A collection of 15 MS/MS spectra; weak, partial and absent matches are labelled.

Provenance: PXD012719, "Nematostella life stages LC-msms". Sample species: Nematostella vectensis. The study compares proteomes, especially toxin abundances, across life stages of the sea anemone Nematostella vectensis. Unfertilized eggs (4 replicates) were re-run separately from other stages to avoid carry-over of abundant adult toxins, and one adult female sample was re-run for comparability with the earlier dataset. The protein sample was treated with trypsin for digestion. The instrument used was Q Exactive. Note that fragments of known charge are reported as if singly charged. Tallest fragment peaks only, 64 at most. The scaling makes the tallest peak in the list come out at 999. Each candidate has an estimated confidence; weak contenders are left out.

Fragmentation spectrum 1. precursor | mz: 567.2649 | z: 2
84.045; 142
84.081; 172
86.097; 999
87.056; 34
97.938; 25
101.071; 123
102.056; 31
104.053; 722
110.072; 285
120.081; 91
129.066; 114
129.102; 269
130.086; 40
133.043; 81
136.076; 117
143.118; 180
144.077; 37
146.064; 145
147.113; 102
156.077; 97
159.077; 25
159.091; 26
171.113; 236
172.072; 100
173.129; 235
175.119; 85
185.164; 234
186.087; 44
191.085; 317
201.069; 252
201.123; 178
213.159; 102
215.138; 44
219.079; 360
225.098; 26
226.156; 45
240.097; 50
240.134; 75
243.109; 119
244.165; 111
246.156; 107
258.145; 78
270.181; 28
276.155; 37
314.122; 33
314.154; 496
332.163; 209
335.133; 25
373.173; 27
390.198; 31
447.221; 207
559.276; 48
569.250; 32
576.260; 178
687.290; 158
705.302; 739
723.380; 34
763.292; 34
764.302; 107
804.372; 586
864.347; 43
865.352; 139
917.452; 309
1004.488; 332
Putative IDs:
  GLVTGGQYDSH, 40%
Assignments:
mz,ion
84.045,immonium Q-17
86.097,immonium L/I
101.071,immonium Q
110.072,immonium H
136.076,immonium Y
143.118,a2
156.077,y1
171.113,b2
225.098,y2-18
240.134,internal VTG-18
243.109,y2
258.145,internal VTG
270.181,b3
763.292,y7
864.347,y8

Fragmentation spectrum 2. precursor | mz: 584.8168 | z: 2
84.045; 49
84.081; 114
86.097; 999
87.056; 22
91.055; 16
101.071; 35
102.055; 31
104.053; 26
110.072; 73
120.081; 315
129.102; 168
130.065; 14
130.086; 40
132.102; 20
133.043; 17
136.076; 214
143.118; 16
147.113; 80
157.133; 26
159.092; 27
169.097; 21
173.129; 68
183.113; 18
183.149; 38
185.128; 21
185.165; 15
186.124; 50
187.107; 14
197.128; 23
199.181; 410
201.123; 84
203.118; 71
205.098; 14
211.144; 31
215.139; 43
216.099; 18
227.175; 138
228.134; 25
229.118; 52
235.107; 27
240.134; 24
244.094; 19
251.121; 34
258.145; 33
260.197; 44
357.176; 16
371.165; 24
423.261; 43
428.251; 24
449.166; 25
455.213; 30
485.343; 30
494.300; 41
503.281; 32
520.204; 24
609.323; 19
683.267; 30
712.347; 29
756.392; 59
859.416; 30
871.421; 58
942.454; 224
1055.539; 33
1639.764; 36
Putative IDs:
  LLADFDAYLK, 99%
Assignments:
mz,ion
84.081,immonium K-17
86.097,immonium L/I
120.081,immonium F
129.102,y1-18
130.086,y1-17
136.076,immonium Y
147.113,y1
157.133,internal LA-28
185.128,internal LA
199.181,a2
227.175,b2
235.107,internal AY
260.197,y2
423.261,y3
449.166,internal ADFD
494.300,y4
609.323,y5
756.392,y6
871.421,y7
942.454,y8
1055.539,y9

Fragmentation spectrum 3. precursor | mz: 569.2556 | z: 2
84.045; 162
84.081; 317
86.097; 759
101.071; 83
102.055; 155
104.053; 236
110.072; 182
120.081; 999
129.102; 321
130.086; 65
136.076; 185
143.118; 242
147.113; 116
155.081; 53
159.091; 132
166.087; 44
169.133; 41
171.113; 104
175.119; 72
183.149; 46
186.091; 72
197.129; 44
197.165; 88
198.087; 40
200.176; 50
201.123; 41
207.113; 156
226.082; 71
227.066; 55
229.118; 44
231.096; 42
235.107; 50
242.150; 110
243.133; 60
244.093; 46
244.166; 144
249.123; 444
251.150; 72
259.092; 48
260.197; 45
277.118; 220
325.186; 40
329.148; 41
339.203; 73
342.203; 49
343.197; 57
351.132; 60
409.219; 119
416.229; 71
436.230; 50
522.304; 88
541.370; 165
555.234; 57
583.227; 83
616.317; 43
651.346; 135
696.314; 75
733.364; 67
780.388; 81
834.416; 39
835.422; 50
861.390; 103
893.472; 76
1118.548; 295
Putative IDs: unidentified

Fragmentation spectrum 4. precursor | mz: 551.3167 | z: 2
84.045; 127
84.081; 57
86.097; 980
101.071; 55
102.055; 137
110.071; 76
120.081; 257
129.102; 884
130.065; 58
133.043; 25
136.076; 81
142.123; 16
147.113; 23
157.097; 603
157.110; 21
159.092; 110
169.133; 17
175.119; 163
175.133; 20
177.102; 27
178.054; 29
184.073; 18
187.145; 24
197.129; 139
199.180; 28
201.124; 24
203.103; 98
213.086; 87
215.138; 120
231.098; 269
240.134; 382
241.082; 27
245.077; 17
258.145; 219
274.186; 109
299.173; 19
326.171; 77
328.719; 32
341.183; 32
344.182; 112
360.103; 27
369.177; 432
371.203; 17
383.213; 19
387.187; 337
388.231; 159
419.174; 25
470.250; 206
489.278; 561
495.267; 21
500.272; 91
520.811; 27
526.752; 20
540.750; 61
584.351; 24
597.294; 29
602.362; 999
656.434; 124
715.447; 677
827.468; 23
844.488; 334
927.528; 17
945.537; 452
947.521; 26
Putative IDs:
  KEELISNLR, 50%
  KELEISNLR, 25%
These differ by one swap of neighbours.
Assignments (top candidate):
mz,ion
84.045,immonium E-18
84.081,immonium K-17
86.097,immonium L/I
102.055,immonium E
157.110,y1-18
175.119,y1
201.124,internal IS
240.134,b2-18
258.145,b2
369.177,b3-18
387.187,b3
489.278,y4
500.272,b4
584.351,y5-18
602.362,y5
715.447,y6
827.468,y7-17
844.488,y7

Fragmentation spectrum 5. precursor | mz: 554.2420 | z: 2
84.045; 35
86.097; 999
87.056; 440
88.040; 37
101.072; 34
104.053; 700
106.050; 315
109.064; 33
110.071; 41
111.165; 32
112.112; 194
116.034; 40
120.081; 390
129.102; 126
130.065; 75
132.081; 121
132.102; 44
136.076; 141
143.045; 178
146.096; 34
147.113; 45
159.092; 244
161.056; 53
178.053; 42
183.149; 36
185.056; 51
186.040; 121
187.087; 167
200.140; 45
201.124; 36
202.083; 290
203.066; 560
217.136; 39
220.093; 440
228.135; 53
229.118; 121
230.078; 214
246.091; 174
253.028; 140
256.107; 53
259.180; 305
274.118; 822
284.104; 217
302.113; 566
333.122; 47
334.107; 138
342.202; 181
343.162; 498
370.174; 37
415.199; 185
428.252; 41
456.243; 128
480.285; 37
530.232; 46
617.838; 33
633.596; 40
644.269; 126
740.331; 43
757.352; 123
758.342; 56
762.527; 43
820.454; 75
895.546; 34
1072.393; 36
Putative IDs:
  DWLDNIMNS, 99%
Assignments:
mz,ion
86.097,immonium L/I
87.056,immonium N
88.040,a1
104.053,immonium M
106.050,y1
159.092,immonium W
200.140,internal NI-28
201.124,internal LD-28
202.083,y2-18
203.066,y2-17
220.093,y2
228.135,internal NI
229.118,internal LD
230.078,internal DN
246.091,internal MN
274.118,a2
284.104,b2-18
302.113,b2
333.122,y3-18
334.107,y3-17
343.162,internal LDN
415.199,b3
456.243,internal LDNI
644.269,b5
740.331,b6-17
757.352,b6

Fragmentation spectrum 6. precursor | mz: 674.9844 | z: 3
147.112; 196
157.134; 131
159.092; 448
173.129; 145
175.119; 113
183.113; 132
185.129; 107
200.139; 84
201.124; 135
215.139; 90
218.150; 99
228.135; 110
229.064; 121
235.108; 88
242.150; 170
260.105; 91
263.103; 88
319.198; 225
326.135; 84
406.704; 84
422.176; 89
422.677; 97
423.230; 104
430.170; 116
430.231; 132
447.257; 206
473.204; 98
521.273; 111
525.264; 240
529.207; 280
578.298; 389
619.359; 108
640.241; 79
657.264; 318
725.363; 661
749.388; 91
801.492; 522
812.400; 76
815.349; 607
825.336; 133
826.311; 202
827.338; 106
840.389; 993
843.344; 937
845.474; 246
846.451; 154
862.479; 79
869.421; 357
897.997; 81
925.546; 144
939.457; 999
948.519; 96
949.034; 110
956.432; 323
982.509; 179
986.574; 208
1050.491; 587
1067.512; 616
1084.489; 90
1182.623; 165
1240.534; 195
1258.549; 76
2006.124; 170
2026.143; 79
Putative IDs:
  MN[Ammonia-loss]GKDQWIQVDFMQTAK, 75%
Assignments:
mz,ion
147.112,y1
159.092,immonium W
200.139,y2-18
201.124,y2-17
218.150,y2
228.135,internal QV
229.064,b2
235.108,internal DF-28
242.150,internal IQ
260.105,internal MQ
263.103,internal DF
319.198,y3
422.176,b7^2
422.677,b7^2 isotope
430.170,internal DQW
430.231,y4-17
447.257,y4
525.264,y9-18^2
529.207,b5
578.298,y5
640.241,b6-17
657.264,b6
725.363,y6
815.349,a7
825.336,b7-18
826.311,b7-17
840.389,y7
843.344,b7
869.421,y14^2
939.457,y8
956.432,b8
1050.491,y9-17
1067.512,y9
1084.489,b9

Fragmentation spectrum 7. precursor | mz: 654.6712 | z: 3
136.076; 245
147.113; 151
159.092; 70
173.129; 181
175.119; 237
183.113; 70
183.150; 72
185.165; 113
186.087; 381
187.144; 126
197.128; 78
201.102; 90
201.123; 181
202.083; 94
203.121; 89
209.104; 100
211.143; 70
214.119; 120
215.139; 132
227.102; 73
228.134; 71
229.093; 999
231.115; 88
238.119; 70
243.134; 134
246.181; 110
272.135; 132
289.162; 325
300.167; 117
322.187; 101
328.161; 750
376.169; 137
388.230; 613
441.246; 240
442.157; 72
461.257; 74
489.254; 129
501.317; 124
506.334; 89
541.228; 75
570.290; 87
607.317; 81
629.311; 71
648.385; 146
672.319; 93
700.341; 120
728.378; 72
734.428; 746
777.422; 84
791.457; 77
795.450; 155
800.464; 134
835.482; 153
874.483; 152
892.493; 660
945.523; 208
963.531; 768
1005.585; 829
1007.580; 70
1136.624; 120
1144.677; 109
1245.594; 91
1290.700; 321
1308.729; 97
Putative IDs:
  [Carbamyl]-GQVLEESNVAGTPMFIVK, 90%
Assignments:
mz,ion
147.113,y1
202.083,internal SN
214.119,internal NV
215.139,internal LE-28
228.134,internal QV
229.093,b2
243.134,internal LE
246.181,y2
300.167,a3
328.161,b3
376.169,internal PMF
441.246,b4
489.254,internal PMFI
506.334,y4
570.290,b5
734.428,y6
835.482,y7
874.483,y8-18
892.493,y8
945.523,y9-18
963.531,y9

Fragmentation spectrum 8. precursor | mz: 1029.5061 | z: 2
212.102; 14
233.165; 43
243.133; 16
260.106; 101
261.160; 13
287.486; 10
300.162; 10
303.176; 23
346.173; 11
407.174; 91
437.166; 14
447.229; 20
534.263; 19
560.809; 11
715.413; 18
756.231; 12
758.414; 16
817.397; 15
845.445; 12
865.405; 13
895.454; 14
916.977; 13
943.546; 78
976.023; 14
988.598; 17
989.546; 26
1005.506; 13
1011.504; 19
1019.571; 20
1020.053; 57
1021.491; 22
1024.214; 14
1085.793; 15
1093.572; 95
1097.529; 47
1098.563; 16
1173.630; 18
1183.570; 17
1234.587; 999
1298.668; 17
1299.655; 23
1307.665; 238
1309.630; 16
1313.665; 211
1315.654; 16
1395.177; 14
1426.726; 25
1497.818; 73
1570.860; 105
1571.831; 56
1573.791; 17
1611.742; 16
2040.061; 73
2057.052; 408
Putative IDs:
  LFGEDSTPISDTFLSGTNR as its M+1 isotope, 70%
Assignments:
mz,ion
233.165,a2
261.160,b2
447.229,b4
534.263,y5
895.454,y8
1097.529,y10
1307.665,y12

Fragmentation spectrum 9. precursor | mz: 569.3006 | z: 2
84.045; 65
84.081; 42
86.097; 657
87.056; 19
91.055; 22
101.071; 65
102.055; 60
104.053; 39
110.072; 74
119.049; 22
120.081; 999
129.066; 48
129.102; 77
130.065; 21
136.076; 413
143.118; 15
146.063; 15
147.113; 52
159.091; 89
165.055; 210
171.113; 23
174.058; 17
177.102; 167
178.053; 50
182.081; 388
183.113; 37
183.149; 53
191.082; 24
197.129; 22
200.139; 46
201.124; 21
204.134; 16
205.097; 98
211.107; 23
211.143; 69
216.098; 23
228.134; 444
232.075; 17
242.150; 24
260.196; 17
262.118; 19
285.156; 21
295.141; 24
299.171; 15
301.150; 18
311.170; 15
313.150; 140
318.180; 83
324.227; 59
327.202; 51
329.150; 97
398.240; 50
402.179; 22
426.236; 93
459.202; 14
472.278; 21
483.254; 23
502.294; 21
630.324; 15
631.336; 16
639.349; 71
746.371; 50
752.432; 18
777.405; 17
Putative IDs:
  LNVPTNIGFY, 99%
Assignments:
mz,ion
86.097,immonium L/I
87.056,immonium N
120.081,immonium F
136.076,immonium Y
143.118,internal IG-28
171.113,internal IG
177.102,internal GF-28
182.081,y1
197.129,internal VP
200.139,a2
205.097,internal GF
211.107,b2-17
216.098,internal TN
228.134,b2
285.156,internal NIG
295.141,internal PTN-18
311.170,internal NVP
313.150,internal PTN
318.180,internal IGF
327.202,b3
329.150,y2
426.236,internal PTNI
483.254,internal PTNIG
630.324,internal PTNIGF
639.349,b6
752.432,b7

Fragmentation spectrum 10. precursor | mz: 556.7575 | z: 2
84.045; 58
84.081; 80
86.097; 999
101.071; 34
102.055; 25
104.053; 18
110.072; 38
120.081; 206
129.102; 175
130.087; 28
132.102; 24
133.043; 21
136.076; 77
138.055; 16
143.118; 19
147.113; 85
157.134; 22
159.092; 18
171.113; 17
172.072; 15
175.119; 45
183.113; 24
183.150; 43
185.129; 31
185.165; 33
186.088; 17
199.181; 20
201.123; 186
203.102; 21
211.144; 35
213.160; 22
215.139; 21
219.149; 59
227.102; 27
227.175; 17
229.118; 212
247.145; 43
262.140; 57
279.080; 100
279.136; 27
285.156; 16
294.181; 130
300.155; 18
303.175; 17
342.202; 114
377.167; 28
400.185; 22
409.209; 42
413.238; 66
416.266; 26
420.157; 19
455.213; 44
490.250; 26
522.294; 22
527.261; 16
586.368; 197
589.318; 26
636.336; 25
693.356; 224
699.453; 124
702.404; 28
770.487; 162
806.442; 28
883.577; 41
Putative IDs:
  C[Pyro-carbamidomethyl]YIGNLDFK, 75%
Assignments:
mz,ion
84.081,immonium K-17
86.097,immonium L/I
120.081,immonium F
129.102,y1-18
130.087,y1-17
136.076,immonium Y
143.118,internal IG-28
147.113,y1
171.113,internal IG
172.072,internal GN
201.123,internal LD-28
229.118,internal LD
279.080,a2
285.156,internal IGN
294.181,y2
400.185,internal GNLD
409.209,y3
420.157,b3
522.294,y4
636.336,y5
693.356,y6
806.442,y7

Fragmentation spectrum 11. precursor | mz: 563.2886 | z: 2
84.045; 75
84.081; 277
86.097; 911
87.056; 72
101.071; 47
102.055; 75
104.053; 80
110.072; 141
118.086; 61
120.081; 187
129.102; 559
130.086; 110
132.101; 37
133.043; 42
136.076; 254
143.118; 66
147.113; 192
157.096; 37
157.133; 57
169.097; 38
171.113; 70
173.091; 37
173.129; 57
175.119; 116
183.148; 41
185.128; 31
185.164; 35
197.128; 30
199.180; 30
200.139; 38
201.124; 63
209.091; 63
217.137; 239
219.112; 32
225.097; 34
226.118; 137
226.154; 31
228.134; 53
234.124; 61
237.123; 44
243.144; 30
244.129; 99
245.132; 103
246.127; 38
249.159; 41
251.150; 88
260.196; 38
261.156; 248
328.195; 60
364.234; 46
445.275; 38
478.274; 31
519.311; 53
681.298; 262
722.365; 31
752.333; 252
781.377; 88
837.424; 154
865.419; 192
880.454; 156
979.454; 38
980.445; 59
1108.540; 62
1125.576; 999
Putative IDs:
  RDFFDAINK, 95%
Assignments:
mz,ion
84.081,immonium K-17
86.097,immonium L/I
87.056,immonium N
120.081,immonium F
129.102,y1-18
130.086,y1-17
147.113,y1
243.144,y2-18
244.129,y2-17
261.156,y2
445.275,y4
681.298,b5
752.333,b6
837.424,a7
865.419,b7
979.454,b8

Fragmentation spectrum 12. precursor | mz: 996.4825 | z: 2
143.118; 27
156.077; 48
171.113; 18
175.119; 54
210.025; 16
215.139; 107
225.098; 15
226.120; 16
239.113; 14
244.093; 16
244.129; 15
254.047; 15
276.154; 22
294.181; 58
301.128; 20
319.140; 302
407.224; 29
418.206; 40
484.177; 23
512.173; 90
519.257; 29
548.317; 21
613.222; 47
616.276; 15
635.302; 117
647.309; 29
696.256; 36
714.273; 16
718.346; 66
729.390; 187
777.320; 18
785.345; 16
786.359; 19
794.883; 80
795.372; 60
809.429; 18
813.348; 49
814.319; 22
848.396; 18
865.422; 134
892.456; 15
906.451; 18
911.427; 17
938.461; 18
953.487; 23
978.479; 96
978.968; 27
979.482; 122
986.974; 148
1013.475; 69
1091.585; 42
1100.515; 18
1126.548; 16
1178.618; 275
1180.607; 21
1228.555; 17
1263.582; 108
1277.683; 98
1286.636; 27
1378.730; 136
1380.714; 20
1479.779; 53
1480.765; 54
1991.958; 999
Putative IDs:
  DSGDHTTVSLIFANQTER as its M+1 isotope, 99%
Assignments:
mz,ion
175.119,y1
484.177,a5
512.173,b5
613.222,b6
647.309,y5
696.256,b7-18
714.273,b7
718.346,y6
785.345,a8
813.348,b8
848.396,y7-17
865.422,y7
938.461,y17^2
986.974,precursor-18^2
1091.585,y9
1126.548,b11
1178.618,y10
1277.683,y11
1378.730,y12
1479.779,y13

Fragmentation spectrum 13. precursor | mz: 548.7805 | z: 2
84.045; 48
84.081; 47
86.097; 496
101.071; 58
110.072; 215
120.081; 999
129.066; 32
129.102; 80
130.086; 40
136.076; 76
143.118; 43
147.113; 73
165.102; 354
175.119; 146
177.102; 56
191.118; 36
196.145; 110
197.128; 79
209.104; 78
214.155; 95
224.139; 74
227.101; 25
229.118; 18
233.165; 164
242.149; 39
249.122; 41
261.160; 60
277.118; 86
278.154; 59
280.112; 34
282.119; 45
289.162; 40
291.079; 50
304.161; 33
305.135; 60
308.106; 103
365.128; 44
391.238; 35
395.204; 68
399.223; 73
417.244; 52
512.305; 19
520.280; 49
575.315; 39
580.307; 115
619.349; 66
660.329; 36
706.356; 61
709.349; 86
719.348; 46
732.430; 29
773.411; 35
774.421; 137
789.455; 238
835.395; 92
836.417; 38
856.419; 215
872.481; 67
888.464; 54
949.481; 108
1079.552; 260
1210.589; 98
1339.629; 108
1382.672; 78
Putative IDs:
  FC[Carbamidomethyl]GIVEIMK, 99%
Assignments:
mz,ion
84.045,immonium E-18
84.081,immonium K-17
86.097,immonium L/I
120.081,immonium F
129.102,y1-18
130.086,y1-17
147.113,y1
278.154,y2
280.112,a2
308.106,b2
365.128,b3
391.238,y3
399.223,internal GIVE
520.280,y4
619.349,y5
732.430,y6
789.455,y7
949.481,y8

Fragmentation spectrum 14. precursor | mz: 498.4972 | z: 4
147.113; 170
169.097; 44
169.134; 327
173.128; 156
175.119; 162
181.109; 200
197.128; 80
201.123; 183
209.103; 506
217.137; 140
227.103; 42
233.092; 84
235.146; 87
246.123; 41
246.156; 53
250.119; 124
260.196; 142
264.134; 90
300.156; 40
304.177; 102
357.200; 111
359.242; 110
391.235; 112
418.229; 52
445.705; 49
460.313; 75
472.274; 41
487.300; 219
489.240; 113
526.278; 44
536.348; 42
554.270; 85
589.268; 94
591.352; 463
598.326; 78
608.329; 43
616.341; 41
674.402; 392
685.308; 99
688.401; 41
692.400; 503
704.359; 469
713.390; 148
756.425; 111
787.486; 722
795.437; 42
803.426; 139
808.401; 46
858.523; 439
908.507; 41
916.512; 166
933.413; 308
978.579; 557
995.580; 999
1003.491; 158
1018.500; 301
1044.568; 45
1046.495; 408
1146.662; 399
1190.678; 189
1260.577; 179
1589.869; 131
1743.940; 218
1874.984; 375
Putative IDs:
  [Carbamyl]-HRIEHC[Carbamidomethyl]GLMTPEQIAR, 40%
Assignments:
mz,ion
175.119,y1
246.156,y2
300.156,y5-17^2
357.200,y6^2
359.242,y3
487.300,y4
589.268,b9^2
598.326,y5-18
616.341,y5
713.390,y6
933.413,b7
1018.500,a8
1046.495,b8
1260.577,b10-18

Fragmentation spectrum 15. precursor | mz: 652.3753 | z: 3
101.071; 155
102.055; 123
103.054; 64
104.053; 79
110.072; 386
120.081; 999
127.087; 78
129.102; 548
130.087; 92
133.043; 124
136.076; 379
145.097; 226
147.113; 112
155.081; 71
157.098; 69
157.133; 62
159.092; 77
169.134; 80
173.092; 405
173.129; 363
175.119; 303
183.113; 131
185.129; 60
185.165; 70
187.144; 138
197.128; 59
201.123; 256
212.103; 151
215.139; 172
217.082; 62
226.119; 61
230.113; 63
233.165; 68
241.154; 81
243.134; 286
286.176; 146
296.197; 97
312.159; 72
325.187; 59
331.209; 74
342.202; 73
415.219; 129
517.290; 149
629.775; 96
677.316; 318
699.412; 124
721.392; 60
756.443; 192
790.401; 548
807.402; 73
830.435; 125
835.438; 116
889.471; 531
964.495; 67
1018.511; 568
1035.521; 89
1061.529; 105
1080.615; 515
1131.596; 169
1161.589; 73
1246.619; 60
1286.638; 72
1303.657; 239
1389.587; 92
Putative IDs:
  VTLFQTALPNLGPGELKR as its M+1 isotope, 85%
Assignments:
mz,ion
101.071,immonium Q
102.055,immonium E
120.081,immonium F
173.129,a2
175.119,y1
183.113,b2-18
201.123,b2
212.103,internal GPG
286.176,internal TAL
296.197,b3-18
325.187,internal LPN
699.412,y6
756.443,y7
1080.615,y10